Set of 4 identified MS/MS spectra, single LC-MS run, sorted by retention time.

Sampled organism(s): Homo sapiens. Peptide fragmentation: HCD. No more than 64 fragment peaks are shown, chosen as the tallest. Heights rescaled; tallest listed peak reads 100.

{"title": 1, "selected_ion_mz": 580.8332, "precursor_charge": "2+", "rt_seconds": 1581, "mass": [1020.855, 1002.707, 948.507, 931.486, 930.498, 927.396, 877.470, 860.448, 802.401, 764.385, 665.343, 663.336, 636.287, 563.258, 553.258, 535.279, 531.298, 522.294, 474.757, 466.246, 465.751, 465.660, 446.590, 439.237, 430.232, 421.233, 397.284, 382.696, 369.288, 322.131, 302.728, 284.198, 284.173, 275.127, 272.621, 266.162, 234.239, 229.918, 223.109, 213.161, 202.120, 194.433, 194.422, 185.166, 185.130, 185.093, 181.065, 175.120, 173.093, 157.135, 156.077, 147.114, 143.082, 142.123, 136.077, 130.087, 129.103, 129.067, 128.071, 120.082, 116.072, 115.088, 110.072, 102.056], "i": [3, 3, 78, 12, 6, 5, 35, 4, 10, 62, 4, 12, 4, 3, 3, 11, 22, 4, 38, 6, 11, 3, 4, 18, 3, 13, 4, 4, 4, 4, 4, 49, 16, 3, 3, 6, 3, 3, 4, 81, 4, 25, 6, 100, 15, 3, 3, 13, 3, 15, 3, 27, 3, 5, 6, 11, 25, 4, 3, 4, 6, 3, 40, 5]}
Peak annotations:
- 147.114: y(1)
- 284.173: y(2)
- 421.233: y(3)
- 535.279: y(4)
- 663.336: y(5)
- 764.385: y(6)
- 382.696: y(6) 2+
- 877.470: y(7)
- 439.237: y(7) 2+
- 948.507: y(8)
- 474.757: y(8) 2+
- 531.298: y(9) 2+
- 213.161: b(2)
- 284.198: b(3)
- 397.284: b(4)
- 129.103: y(1)-H2O
- 130.087: y(1)-NH3
- 266.162: y(2)-H2O
- 860.448: y(7)-NH3
- 430.232: y(7)-H2O 2+
- 930.498: y(8)-H2O
- 931.486: y(8)-NH3
- 465.751: y(8)-H2O 2+
- 466.246: y(8)-NH3 2+
- 522.294: y(9)-H2O 2+
- 185.166: a(2)
- 369.288: a(4)
- 157.135: int LA-CO
- 185.130: int LA
- 275.127: int HH
- 110.072: H immonium
Proposed sequence: VLALTQNHHK
Conf.: very strong, 99%
Protein: Inter-alpha-trypsin inhibitor heavy chain H1 (ITIH1, P19827)
Precursor neutral mass: 1159.652 Da
Stretches of unproven order: none

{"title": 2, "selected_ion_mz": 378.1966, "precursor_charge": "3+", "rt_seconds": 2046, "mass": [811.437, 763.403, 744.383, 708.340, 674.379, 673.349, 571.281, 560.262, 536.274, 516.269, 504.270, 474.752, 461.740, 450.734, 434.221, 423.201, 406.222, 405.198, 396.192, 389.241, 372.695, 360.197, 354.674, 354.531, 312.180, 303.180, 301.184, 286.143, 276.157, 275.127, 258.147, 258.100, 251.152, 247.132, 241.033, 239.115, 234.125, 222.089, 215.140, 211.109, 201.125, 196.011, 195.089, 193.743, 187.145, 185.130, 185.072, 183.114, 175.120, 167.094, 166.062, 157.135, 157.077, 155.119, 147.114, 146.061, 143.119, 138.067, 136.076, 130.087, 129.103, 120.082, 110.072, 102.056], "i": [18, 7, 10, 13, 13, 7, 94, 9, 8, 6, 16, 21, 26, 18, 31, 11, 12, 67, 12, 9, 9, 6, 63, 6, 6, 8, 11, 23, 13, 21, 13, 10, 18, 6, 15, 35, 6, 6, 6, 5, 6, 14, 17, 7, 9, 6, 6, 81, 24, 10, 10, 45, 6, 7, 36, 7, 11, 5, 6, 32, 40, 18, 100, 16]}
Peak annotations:
- 175.120: y(1)
- 303.180: y(2)
- 434.221: y(3)
- 571.281: y(4)
- 286.143: y(4) 2+
- 708.340: y(5)
- 354.674: y(5) 2+
- 405.198: y(6) 2+
- 461.740: y(7) 2+
- 211.109: b(2)
- 396.192: y(6)-H2O 2+
- 183.114: a(2)
- 187.145: int IT-CO
- 215.140: int IT
- 239.115: int TH
- 247.132: int HH-CO
- 275.127: int HH
- 110.072: H immonium
Proposed sequence: (-17.03)-QVITHHMQR
Conf.: very strong, 99%
Protein: Actin-related protein 3 (ACTR3, P61158)
Precursor neutral mass: 1131.568 Da
Stretches of unproven order: Q1-V2

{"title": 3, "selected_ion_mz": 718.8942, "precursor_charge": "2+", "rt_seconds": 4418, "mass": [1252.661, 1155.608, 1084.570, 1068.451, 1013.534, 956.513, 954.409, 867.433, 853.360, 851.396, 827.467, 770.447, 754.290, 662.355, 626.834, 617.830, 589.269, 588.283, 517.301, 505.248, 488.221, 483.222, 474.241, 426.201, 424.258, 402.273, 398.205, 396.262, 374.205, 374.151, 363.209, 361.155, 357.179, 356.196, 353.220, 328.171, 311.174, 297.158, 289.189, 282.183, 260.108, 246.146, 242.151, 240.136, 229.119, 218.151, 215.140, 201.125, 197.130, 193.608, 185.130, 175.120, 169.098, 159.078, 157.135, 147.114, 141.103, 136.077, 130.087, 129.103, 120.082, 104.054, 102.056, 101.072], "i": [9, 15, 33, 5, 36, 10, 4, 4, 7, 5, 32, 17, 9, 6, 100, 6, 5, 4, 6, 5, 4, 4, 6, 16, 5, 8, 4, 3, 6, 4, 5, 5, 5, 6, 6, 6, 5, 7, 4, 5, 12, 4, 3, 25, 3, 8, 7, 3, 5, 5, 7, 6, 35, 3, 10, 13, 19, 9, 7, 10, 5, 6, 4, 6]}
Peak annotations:
- 147.114: y(1)
- 218.151: y(2)
- 289.189: y(3)
- 402.273: y(4)
- 517.301: y(5)
- 770.447: y(8)
- 827.467: y(9)
- 956.513: y(10)
- 1013.534: y(11)
- 1084.570: y(12)
- 1155.608: y(13)
- 1252.661: y(14)
- 626.834: y(14) 2+
- 662.355: y(15) 2+
- 185.130: b(2)
- 282.183: b(3)
- 353.220: b(4)
- 424.258: b(5)
- 129.103: y(1)-H2O
- 130.087: y(1)-NH3
- 201.125: y(2)-NH3
- 617.830: y(14)-H2O 2+
- 157.135: a(2)
- 396.262: a(5)
- 141.103: int AP-CO
- 169.098: int AP
- 229.119: int DL
- 240.136: int APA
- 297.158: int PAAG
- 311.174: int APAA
- 426.201: int PAAGE
- 483.222: int PAAGEG
- 102.056: E immonium
Proposed sequence: LAPAAGEGPGVDLAAK
Conf.: very strong, 99%
Protein: Nicotinate phosphoribosyltransferase (NAPRT, Q6XQN6)
Precursor neutral mass: 1435.774 Da
Stretches of unproven order: P9-V11

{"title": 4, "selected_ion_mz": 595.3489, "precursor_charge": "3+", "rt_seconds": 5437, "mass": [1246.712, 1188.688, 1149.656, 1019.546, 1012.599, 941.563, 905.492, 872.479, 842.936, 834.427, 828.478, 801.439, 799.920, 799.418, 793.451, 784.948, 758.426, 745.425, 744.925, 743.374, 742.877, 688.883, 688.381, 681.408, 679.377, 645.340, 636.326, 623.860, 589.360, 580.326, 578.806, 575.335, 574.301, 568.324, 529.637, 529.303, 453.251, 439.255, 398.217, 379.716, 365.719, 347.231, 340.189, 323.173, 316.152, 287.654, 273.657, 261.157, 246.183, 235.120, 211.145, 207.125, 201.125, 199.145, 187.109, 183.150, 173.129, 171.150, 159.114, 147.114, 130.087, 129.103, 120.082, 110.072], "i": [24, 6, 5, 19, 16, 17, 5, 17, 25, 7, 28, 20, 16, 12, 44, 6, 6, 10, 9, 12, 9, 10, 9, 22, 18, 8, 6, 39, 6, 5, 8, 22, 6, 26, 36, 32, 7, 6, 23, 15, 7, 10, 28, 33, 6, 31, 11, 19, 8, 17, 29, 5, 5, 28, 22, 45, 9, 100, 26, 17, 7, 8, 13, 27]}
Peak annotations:
- 147.114: y(1)
- 261.157: y(3)
- 398.217: y(4)
- 568.324: y(6)
- 681.408: y(7)
- 828.478: y(8)
- 941.563: y(9)
- 1012.599: y(10)
- 1149.656: y(11)
- 575.335: y(11) 2+
- 1246.712: y(12)
- 623.860: y(12) 2+
- 688.381: y(13) 2+
- 744.925: y(14) 2+
- 793.451: y(15) 2+
- 529.303: y(15) 3+
- 199.145: b(2)
- 129.103: y(1)-H2O
- 130.087: y(1)-NH3
- 187.109: y(2)-NH3
- 679.377: y(13)-H2O 2+
- 171.150: a(2)
- 183.150: int PI-CO
- 207.125: int PH-CO
- 211.145: int PI
- 235.120: int PH
- 340.189: int PIE
- 439.255: int VPIE
- 574.301: int PIEPH
- 645.340: int PIEPHA
- 110.072: H immonium
- 120.082: F immonium
- 529.637: y(15) 3+ M+1
- 688.883: y(13) 2+ M+1
- 745.425: y(14) 2+ M+1
Proposed sequence: VVPIEPHALFLGIHGGK
Conf.: very strong, 99%
Protein: Interleukin-1 receptor antagonist protein (IL1RN, P18510)
Precursor neutral mass: 1783.025 Da
Stretches of unproven order: G12-I13